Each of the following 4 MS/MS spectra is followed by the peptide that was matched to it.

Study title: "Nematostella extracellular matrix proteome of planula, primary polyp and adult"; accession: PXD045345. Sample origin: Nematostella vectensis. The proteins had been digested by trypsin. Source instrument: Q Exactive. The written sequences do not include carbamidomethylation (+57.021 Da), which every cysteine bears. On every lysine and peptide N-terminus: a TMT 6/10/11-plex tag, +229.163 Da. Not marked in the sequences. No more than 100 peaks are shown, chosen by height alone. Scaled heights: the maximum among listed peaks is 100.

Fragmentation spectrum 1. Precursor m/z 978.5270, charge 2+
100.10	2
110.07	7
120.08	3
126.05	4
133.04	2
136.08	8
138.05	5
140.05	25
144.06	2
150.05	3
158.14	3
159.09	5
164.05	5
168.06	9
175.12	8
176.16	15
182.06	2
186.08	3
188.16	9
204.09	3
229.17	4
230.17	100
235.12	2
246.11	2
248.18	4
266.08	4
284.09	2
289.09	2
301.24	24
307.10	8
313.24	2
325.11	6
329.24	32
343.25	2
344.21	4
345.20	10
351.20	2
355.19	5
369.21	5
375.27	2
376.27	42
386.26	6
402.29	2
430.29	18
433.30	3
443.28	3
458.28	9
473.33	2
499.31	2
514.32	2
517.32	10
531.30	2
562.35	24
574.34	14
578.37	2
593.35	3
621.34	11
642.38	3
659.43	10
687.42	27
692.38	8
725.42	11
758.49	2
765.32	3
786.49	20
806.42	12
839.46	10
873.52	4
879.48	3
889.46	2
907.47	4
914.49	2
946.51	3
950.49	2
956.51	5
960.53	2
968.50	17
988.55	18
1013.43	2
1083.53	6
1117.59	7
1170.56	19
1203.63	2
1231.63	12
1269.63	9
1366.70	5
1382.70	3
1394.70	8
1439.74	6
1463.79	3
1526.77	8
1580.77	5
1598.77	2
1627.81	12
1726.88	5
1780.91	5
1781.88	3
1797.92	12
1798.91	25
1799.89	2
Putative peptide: VTSGLVSDENYWK, 99%
Theoretical neutral mass: 1955.0406 Da
Precursor mass error: -0.6 ppm
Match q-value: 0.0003
Neutral mass: 1955.039 Da
Order not shown by the fragments: none
Ion assignments: 376.27 -> y1 | 562.35 -> y2 | 725.42 -> y3 | 839.46 -> y4 | 968.50 -> y5 | 1083.53 -> y6 | 1170.56 -> y7 | 1269.63 -> y8 | 1382.70 -> y9 | 1439.74 -> y10 | 1526.77 -> y11 | 1627.81 -> y12 | 329.24 -> b1 | 430.29 -> b2 | 517.32 -> b3 | 574.34 -> b4 | 687.42 -> b5 | 786.49 -> b6 | 873.52 -> b7 | 988.55 -> b8 | 1117.59 -> b9 | 1231.63 -> b10 | 1394.70 -> b11 | 1580.77 -> b12 | 950.49 -> y5-18 | 499.31 -> b3-18 | 301.24 -> a1 | 402.29 -> a2 | 659.43 -> a5 | 758.49 -> a6 | 1366.70 -> a11 | 246.11 -> int TSG | 136.08 -> imm. Y | 159.09 -> imm. W | 230.17 -> whole tag

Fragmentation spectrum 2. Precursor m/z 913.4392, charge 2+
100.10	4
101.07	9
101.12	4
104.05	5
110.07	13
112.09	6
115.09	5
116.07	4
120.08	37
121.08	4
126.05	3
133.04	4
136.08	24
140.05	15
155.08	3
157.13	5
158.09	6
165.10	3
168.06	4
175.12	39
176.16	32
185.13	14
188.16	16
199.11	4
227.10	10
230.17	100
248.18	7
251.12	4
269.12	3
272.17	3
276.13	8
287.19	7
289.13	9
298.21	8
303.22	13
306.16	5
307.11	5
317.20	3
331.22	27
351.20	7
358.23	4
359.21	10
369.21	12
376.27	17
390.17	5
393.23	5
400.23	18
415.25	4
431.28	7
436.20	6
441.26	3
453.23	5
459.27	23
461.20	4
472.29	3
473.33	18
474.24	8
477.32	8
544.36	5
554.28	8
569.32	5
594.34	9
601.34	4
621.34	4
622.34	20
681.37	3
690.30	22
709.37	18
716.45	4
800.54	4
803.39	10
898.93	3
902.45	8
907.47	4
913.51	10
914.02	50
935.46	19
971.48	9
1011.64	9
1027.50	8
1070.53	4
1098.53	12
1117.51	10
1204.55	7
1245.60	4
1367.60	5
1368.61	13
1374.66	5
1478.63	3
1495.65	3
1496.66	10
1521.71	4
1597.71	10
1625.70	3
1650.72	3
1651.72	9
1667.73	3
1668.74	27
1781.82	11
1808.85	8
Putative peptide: TQYSPEYFQFMR, 99%
Theoretical neutral mass: 1824.8708 Da
Precursor mass error: -3.8 ppm
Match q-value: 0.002
Neutral mass: 1824.864 Da
Order not shown by the fragments: P5-E6
Ion assignments: 175.12 -> y1 | 306.16 -> y2 | 453.23 -> y3 | 1117.51 -> y8 | 1204.55 -> y9 | 1367.60 -> y10 | 1495.65 -> y11 | 331.22 -> b1 | 459.27 -> b2 | 622.34 -> b3 | 709.37 -> b4 | 935.46 -> b6 | 1098.53 -> b7 | 1245.60 -> b8 | 158.09 -> y1-17 | 289.13 -> y2-17 | 436.20 -> y3-17 | 1478.63 -> y11-17 | 441.26 -> b2-18 | 303.22 -> a1 | 431.28 -> a2 | 594.34 -> a3 | 681.37 -> a4 | 907.47 -> a6 | 1070.53 -> a7 | 390.17 -> int PEY | 101.07 -> imm. Q | 104.05 -> imm. M | 112.09 -> imm. R-17 | 120.08 -> imm. F | 136.08 -> imm. Y | 230.17 -> whole tag | 121.08 -> imm. F isotope

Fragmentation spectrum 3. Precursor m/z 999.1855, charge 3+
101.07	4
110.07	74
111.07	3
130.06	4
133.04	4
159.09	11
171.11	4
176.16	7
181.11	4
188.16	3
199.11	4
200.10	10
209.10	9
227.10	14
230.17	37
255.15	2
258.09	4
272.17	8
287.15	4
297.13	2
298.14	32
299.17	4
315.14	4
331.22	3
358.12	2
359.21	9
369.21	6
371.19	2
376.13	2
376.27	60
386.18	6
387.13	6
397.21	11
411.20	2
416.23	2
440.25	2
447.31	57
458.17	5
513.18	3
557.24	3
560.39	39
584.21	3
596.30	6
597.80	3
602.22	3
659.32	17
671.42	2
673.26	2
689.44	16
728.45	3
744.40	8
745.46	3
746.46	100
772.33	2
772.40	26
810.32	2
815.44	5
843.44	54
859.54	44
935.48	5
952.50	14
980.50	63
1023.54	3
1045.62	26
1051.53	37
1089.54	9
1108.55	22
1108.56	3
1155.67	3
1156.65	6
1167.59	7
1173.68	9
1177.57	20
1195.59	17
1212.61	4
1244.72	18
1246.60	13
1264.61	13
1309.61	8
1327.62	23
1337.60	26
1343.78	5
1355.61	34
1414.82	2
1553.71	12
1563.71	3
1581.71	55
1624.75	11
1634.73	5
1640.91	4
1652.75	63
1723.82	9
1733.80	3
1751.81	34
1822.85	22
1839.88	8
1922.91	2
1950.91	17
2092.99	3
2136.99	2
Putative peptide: EGENLAHAGSCPEAVAQWIGELAK, 99%
Theoretical neutral mass: 2994.5275 Da
Precursor mass error: +2.4 ppm
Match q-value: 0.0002
Neutral mass: 2994.535 Da
Order not shown by the fragments: E3-N4, P12-E13
Ion assignments: 376.27 -> y1 | 447.31 -> y2 | 560.39 -> y3 | 689.44 -> y4 | 746.46 -> y5 | 859.54 -> y6 | 1045.62 -> y7 | 1173.68 -> y8 | 1244.72 -> y9 | 1343.78 -> y10 | 1414.82 -> y11 | 1640.91 -> y13 | 359.21 -> b1 | 416.23 -> b2 | 659.32 -> b4 | 772.40 -> b5 | 843.44 -> b6 | 980.50 -> b7 | 1051.53 -> b8 | 1108.56 -> b9 | 1195.59 -> b10 | 1355.61 -> b11 | 1581.71 -> b13 | 1652.75 -> b14 | 1751.81 -> b15 | 1822.85 -> b16 | 1950.91 -> b17 | 2136.99 -> b18 | 671.42 -> y4-18 | 728.45 -> y5-18 | 1155.67 -> y8-18 | 1156.65 -> y8-17 | 935.48 -> y15-18^2+ | 1177.57 -> b10-18 | 1337.60 -> b11-18 | 1563.71 -> b13-18 | 1634.73 -> b14-18 | 1733.80 -> b15-18 | 331.22 -> a1 | 744.40 -> a5 | 815.44 -> a6 | 952.50 -> a7 | 1023.54 -> a8 | 1167.59 -> a10 | 1327.62 -> a11 | 1553.71 -> a13 | 1624.75 -> a14 | 1723.82 -> a15 | 1922.91 -> a17 | 171.11 -> int AV | 181.11 -> int AH-28 | 199.11 -> int PE-28 | 200.10 -> int AQ | 209.10 -> int AH | 227.10 -> int PE | 258.09 -> int CP | 287.15 -> int QW-28 | 298.14 -> int PEA | 299.17 -> int NLA | 315.14 -> int QW | 371.19 -> int EAVA | 376.13 -> int AGSC | 386.18 -> int AQW | 387.13 -> int CPE | 397.21 -> int PEAV | 458.17 -> int CPEA | 596.30 -> int PEAVAQ | 101.07 -> imm. Q | 110.07 -> imm. H | 133.04 -> imm. C(cam) | 159.09 -> imm. W | 230.17 -> whole tag | 111.07 -> imm. H isotope

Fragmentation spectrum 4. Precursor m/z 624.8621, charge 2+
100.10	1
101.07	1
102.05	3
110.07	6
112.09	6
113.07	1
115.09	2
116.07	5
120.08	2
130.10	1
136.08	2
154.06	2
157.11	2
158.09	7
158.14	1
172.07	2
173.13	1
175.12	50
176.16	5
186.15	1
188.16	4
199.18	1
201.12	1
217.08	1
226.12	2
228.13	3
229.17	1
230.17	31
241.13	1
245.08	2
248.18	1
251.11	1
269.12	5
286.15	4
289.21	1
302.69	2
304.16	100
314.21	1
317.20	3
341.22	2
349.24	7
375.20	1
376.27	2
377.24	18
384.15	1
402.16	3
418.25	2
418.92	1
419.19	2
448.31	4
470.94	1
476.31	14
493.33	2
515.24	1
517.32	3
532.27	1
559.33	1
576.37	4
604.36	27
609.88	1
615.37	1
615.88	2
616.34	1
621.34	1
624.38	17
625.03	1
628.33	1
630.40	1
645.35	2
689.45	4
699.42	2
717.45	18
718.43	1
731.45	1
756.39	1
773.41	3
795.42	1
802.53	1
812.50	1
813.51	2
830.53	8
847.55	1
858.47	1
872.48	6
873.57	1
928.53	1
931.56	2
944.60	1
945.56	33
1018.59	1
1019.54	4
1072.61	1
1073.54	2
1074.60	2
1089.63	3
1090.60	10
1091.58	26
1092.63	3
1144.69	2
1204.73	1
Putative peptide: FVQILDER, 99%
Theoretical neutral mass: 1247.7077 Da
Precursor mass error: +1.6 ppm
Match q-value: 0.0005
Neutral mass: 1247.710 Da
Order not shown by the fragments: none
Ion assignments: 175.12 -> y1 | 304.16 -> y2 | 419.19 -> y3 | 532.27 -> y4 | 645.35 -> y5 | 773.41 -> y6 | 872.48 -> y7 | 377.24 -> b1 | 476.31 -> b2 | 604.36 -> b3 | 717.45 -> b4 | 830.53 -> b5 | 945.56 -> b6 | 1074.60 -> b7 | 157.11 -> y1-18 | 158.09 -> y1-17 | 286.15 -> y2-18 | 402.16 -> y3-17 | 515.24 -> y4-17 | 628.33 -> y5-17 | 756.39 -> y6-17 | 813.51 -> b5-17 | 928.53 -> b6-17 | 349.24 -> a1 | 448.31 -> a2 | 576.37 -> a3 | 689.45 -> a4 | 616.34 -> parent-17^2+ | 217.08 -> int DE-28 | 228.13 -> int VQ | 245.08 -> int DE | 341.22 -> int VQI | 101.07 -> imm. Q | 102.05 -> imm. E | 112.09 -> imm. R-17 | 120.08 -> imm. F | 230.17 -> whole tag